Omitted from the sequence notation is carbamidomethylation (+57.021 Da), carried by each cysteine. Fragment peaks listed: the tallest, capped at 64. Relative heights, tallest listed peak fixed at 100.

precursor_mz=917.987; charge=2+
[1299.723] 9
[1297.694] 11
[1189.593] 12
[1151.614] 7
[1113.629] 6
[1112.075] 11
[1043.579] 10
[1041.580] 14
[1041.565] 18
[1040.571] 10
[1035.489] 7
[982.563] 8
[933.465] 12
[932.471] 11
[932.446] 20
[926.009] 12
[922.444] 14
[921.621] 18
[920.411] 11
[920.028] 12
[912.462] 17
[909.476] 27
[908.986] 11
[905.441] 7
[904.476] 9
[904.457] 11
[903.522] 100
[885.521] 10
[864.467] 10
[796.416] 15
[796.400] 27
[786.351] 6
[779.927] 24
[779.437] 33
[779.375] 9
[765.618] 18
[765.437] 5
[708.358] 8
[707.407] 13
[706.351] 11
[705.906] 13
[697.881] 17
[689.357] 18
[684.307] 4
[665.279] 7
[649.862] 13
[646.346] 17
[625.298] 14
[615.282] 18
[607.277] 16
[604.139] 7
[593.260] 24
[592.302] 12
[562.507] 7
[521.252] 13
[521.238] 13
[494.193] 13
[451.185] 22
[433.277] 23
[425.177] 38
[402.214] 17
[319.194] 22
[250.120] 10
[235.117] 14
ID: NYFISVAHPNLFIATK, good, 90%
Elemental formula: C88H131N21O22
Monoisotopic mass: 1833.9778 Da
Explained intensity: 37%
Backbone bonds with an ion: 7 of 15
Order not fixed by the main ion series: N1-Y2, V6-A7, P9-I13, A14-K16
Interpreted peaks: y3 319.194, y8 903.522, y9 1040.571, y12 1297.694, y13(2+) 705.906, y14(2+) 779.437, b3 425.177, b5 625.298, b8 932.471, y8-H2O 885.521, b4-NH3 521.238, b5-H2O 607.277, b6-H2O 706.351, a2 250.120, a8 904.457, p-H2O(2+) 908.986, p-NH3(2+) 909.476

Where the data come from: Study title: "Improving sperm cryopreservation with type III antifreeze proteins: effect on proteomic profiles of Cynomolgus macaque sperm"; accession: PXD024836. The sample: organism: Macaca fascicularis; material: sperm. The digesting enzyme was trypsin. MS instrument: timsTOF Pro.